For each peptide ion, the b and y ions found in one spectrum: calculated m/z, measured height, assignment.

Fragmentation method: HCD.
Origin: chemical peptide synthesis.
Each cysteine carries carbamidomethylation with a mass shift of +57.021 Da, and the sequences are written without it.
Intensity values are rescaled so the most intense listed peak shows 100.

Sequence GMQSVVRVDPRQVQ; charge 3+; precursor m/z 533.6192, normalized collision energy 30
1) 147.076;11 "y1"
2) 189.069;14 "b2"
3) 246.145;1 "y2"
4) 314.182;2 "y5 2+"
5) 317.128;5 "b3"
6) 404.160;2 "b4"
7) 499.281;6 "y8 2+"
8) 548.815;18 "y9 2+"
9) 598.349;14 "y10 2+"
10) 627.357;100 "y5"
11) 641.865;78 "y11 2+"
12) 677.356;2 "b12 2+"
13) 705.894;76 "y12 2+"
14) 726.891;2 "b13 2+"
15) 972.493;1 "b9"

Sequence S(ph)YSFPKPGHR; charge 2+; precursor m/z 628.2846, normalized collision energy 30
1) 175.119;20 "y1"
2) 331.069;8 "b2"
3) 346.204;20 "y6 2+"
4) 418.101;10 "b3"
5) 419.738;29 "y7 2+"
6) 463.254;17 "y8 2+"
7) 466.252;58 "y4"
8) 544.785;15 "y9 2+"
9) 594.347;11 "y5"
10) 691.400;100 "y6"
11) 838.468;20 "y7"
12) 925.500;6 "y8"

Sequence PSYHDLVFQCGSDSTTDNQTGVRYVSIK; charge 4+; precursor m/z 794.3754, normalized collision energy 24
1) 147.113;15 "y1"
2) 185.092;5 "b2"
3) 260.197;9 "y2"
4) 300.624;5 "b5 2+"
5) 347.229;6 "y3"
6) 357.166;20 "b6 2+"
7) 406.701;18 "b7 2+"
8) 446.297;3 "y4"
9) 480.235;10 "b8 2+"
10) 485.214;10 "b4"
11) 544.264;37 "b9 2+"
12) 600.241;17 "b5"
13) 624.279;21 "b10 2+"
14) 632.854;12 "y11 2+"
15) 652.790;6 "b11 2+"
16) 690.367;18 "y12 2+"
17) 696.306;4 "b12 2+"
18) 696.660;16 "y19 3+"
19) 713.325;40 "b6"
20) 739.346;12 "y20 3+"
21) 740.891;32 "y13 2+"
22) 753.820;12 "b13 2+"
23) 791.415;41 "y14 2+"
24) 812.394;87 "b7"
25) 834.931;58 "y15 2+"
26) 892.445;49 "y16 2+"
27) 921.552;4 "y8"
28) 935.961;35 "y17 2+"
29) 943.424;3 "b25 3+"
30) 959.462;35 "b8"
31) 964.471;100 "y18 2+"
32) 1026.480;5 "y27 3+"
33) 1044.487;80 "y19 2+"
34) 1087.521;26 "b9"
35) 1108.516;13 "y20 2+"
36) 1182.050;5 "y21 2+"
37) 1264.701;6 "y11"

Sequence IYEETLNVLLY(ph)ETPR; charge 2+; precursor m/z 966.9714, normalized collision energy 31
1) 272.172;19 "y2"
2) 277.155;20 "b2"
3) 373.219;14 "y3"
4) 406.197;12 "b3"
5) 502.262;11 "y4"
6) 535.240;6 "b4"
7) 636.288;7 "b5"
8) 745.292;36 "y5"
9) 858.376;47 "y6"
10) 863.415;3 "b7"
11) 962.483;8 "b8"
12) 971.460;100 "y7"
13) 1070.528;36 "y8"
14) 1184.571;68 "y9"
15) 1297.655;31 "y10"
16) 1398.703;22 "y11"
17) 1527.745;6 "y12"
18) 1656.788;3 "y13"

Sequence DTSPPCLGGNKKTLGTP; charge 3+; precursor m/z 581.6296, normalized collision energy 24
1) 116.071;8 "y1"
2) 217.082;18 "b2"
3) 304.114;2 "b3"
4) 623.335;1 "y12 2+"
5) 671.861;30 "y13 2+"
6) 720.387;100 "y14 2+"
7) 763.903;78 "y15 2+"
8) 814.427;3 "y16 2+"

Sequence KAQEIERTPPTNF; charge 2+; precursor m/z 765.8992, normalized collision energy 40
1) 166.086;14 "y1"
2) 200.139;20 "b2"
3) 280.129;16 "y2"
4) 328.198;11 "b3"
5) 381.177;4 "y3"
6) 457.241;7 "b4"
7) 478.230;23 "y4"
8) 478.762;3 "b8 2+"
9) 527.288;6 "b9 2+"
10) 570.325;7 "b5"
11) 575.282;100 "y5"
12) 626.338;3 "b11 2+"
13) 676.330;6 "y6"
14) 683.360;3 "b12 2+"
15) 699.367;7 "b6"
16) 832.431;17 "y7"
17) 855.468;14 "b7"
18) 956.516;7 "b8"
19) 961.474;23 "y8"
20) 1074.558;24 "y9"
21) 1203.600;20 "y10"
22) 1331.659;11 "y11"
23) 1402.696;16 "y12"

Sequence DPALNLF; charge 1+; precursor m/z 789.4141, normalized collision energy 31
1) 213.087;23 "b2"
2) 279.170;9 "y2"
3) 284.124;100 "b3"
4) 397.208;20 "b4"
5) 511.251;32 "b5"
6) 624.335;23 "b6"

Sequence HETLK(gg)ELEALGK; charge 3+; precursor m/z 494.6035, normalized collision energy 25
1) 147.113;19 "y1"
2) 204.134;38 "y2"
3) 267.109;23 "b2"
4) 315.695;4 "y6 2+"
5) 317.218;17 "y3"
6) 362.193;58 "b5 2+"
7) 368.156;11 "b3"
8) 388.255;37 "y4"
9) 426.714;38 "b6 2+"
10) 481.241;47 "b4"
11) 483.256;31 "b7 2+"
12) 501.285;35 "y8 2+"
13) 517.298;88 "y5"
14) 547.777;17 "b8 2+"
15) 557.827;3 "y9 2+"
16) 583.296;18 "b9 2+"
17) 608.351;6 "y10 2+"
18) 630.382;98 "y6"
19) 639.838;11 "b10 2+"
20) 668.349;5 "b11 2+"
21) 723.378;9 "b5"
22) 759.425;100 "y7"
23) 852.421;10 "b6"

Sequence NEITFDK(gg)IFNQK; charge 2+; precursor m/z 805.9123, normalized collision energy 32
1) 147.113;6 "y1"
2) 244.093;100 "b2"
3) 275.171;6 "y2"
4) 357.177;25 "b3"
5) 389.214;23 "y3"
6) 458.225;13 "b4"
7) 536.283;39 "y4"
8) 577.304;4 "y8 2+"
9) 627.828;6 "y9 2+"
10) 649.367;19 "y5"
11) 748.891;4 "y11 2+"
12) 891.505;17 "y6"
13) 1006.532;26 "y7"
14) 1075.542;4 "b8"
15) 1153.600;30 "y8"
16) 1254.648;59 "y9"

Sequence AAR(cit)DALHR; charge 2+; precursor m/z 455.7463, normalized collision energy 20
1) 143.081;27 "b2"
2) 175.119;29 "y1"
3) 300.167;18 "b3"
4) 312.178;18 "y2"
5) 384.709;64 "y6 2+"
6) 420.228;24 "y7 2+"
7) 425.262;8 "y3"
8) 496.299;18 "y4"
9) 611.326;100 "y5"
10) 736.374;20 "b7"
11) 768.411;10 "y6"